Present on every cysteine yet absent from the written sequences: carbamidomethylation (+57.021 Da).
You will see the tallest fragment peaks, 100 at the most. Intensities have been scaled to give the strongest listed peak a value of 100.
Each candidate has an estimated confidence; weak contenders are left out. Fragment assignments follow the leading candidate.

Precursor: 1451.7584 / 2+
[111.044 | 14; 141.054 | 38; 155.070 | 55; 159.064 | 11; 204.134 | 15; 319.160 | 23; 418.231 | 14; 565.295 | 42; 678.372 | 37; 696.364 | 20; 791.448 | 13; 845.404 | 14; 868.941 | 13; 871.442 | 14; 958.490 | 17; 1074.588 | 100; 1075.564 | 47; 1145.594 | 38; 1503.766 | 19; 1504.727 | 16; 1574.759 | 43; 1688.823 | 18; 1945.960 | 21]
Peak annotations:
ion	m/z
y2 +GK	204.134
y3 +N(deam)	319.160
y4 +V	418.231
y5 +F	565.295
y6 +I	678.372
y10	1074.588
y15	1503.766
b10	845.404
b11 +L	958.490
b9-H2O	696.364
Top hit: ALAAGASTAMLGSLLAGTAEAPGELIFVN(deam)GK [0.90]
PTMs: deamidation on N29
Elemental formula: C128H212N32O42S
Theoretical neutral mass: 2901.5158 Da
Precursor mass error: -4.7 ppm
Share of listed intensity explained: 47%
Bond coverage: 9 of 30
Measured neutral mass: 2901.502 Da
Order taken from the database: A1-M10, G12-A16, G17-A21, P22-L25, G30-K31

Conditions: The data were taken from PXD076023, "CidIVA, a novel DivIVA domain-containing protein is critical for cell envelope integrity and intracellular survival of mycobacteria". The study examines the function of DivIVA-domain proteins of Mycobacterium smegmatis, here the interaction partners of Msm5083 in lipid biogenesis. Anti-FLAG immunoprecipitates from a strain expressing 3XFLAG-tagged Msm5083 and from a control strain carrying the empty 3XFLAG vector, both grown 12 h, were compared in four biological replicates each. Experimental condition: organism: Mycobacterium smegmatis; material: cell lysate immunoprecipitate; treatment: anti-FLAG pull-down; time: 12 h growth. The peptides result from digestion with trypsin. Instrument used: orbitrap. Fragmentation used: HCD.